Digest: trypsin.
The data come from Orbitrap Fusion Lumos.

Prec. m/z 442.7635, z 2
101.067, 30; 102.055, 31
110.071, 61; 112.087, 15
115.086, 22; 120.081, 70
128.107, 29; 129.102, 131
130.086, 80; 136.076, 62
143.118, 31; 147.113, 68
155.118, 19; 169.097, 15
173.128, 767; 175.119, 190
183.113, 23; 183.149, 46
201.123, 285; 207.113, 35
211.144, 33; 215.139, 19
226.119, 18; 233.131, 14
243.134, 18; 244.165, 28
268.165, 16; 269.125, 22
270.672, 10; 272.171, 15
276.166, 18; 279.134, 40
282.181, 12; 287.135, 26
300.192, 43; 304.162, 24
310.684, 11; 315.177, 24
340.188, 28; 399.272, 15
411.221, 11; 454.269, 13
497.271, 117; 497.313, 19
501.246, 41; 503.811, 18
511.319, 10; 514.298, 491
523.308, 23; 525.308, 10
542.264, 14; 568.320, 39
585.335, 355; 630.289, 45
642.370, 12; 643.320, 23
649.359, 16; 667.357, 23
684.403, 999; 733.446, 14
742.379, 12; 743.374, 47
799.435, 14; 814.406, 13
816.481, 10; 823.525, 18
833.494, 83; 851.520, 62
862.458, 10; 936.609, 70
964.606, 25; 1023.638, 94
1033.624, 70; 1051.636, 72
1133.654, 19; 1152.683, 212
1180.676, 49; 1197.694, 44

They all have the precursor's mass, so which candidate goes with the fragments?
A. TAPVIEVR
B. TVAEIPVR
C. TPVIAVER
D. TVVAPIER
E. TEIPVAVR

D
The b and y ion matches total 1 for A, 3 for B, 2 for C, 7 for D and 1 for E.

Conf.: near certain
Explained peaks: y1 at 175.119, y2 at 304.162, y4 at 514.298, y5 at 585.335, y6 at 684.403, b2 at 201.123, b3 at 300.192, y2-NH3 at 287.135, y4-NH3 at 497.271, b2-H2O at 183.113, b3-H2O at 282.181, a2 at 173.128, int. AP at 169.097, int. PI-CO at 183.149, int. PI at 211.144, int. IE-CO at 215.139, int. IE at 243.134, int. VAP at 268.165, int. PIE at 340.188, int. APIE at 411.221, imm E at 102.055, imm R-NH3 at 112.087